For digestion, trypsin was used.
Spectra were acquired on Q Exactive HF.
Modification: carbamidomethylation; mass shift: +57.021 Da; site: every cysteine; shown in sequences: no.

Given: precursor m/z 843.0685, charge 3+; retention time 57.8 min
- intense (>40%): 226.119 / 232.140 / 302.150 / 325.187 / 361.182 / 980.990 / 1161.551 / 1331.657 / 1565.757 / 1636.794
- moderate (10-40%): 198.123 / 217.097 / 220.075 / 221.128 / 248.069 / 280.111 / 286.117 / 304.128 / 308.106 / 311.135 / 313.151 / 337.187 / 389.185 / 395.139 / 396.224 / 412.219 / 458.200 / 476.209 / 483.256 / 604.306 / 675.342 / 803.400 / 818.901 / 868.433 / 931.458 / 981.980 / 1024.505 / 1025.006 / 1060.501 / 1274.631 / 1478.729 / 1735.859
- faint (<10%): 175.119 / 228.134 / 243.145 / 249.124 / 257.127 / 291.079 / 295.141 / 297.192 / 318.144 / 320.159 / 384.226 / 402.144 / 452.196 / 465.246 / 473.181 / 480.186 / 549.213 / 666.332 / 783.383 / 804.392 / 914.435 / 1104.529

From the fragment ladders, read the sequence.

The uncharged mass of the precursor at m/z 843.0685 (3+) is 2526.184 Da.

y-ion series, C-terminus onward, starting at 19.018 (water plus a proton):
y1 175.119: +156.101 = R
y2 232.140: +57.021 = G
y3 361.182: +129.042 = E
y4 476.209: +115.027 = D
y5 604.306: +128.097 = K
y6 675.342: +71.036 = A
y7 803.400: +128.058 = Q
y8 931.458: +128.058 = Q
y9 1060.501: +129.043 = E
y10 1161.551: +101.050 = T
y11 1274.631: +113.080 = L/I
y12 1331.657: +57.026 = G
y13 1478.729: +147.072 = F
y14 1565.757: +87.028 = S
y15 1636.794: +71.037 = A
y16 1735.859: +99.065 = V
From the last y ion to the whole peptide (MH+): 791.33 = a gap, not read here

b series from the N-terminal end, starting value H+ (1.007):
b? 320.159: +319.152 = a gap that may be R + Y (this step gives no order)
b? 480.186: +160.027 = C(+57.02)

Given the precursor mass, the b ion at 480.186 and the y ion at 1735.859 break bonds that are 312.15 apart: a gap, not read here

Putting the steps together: <319.152>C<312.15>VASFGLTEQQAKDEGR. This is not a full sequence. Each L may be isoleucine.

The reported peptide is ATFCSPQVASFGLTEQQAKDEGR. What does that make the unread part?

ATF accounts for the 319.152 gap (calc. 319.153).
SPQ accounts for the 312.15 gap (calc. 312.143).
Peptide mass: 2526.181 Da (calculated).

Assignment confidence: 99%
Marked peaks:
175.12 → y1
198.12 → int PQ-CO
220.08 → int CS-CO
221.13 → int TF-CO
226.12 → int PQ
228.13 → int QV
232.14 → y2
248.07 → int CS
249.12 → int TF
280.11 → int FC-CO
295.14 → int SPQ-H2O
302.15 → b3-H2O
308.11 → int FC
313.15 → int SPQ
320.16 → b3
325.19 → int PQV
361.18 → y3
395.14 → int FCS
396.22 → int PQVA
412.22 → int SPQV
452.20 → a4
458.20 → y4-H2O
473.18 → int CSPQ
476.21 → y4
480.19 → b4
483.26 → int PQVAS
549.21 → b5-H2O
604.31 → y5
666.33 → y12++
675.34 → y6
783.38 → y14++
803.40 → y7
818.90 → y15++
868.43 → y16++
914.44 → y8-NH3
931.46 → y8
980.99 → y18++
1024.51 → y19++
1025.01 → y19++ M+1
1060.50 → y9
1104.53 → y20++
1161.55 → y10
1274.63 → y11
1331.66 → y12
1478.73 → y13
1565.76 → y14
1636.79 → y15
1735.86 → y16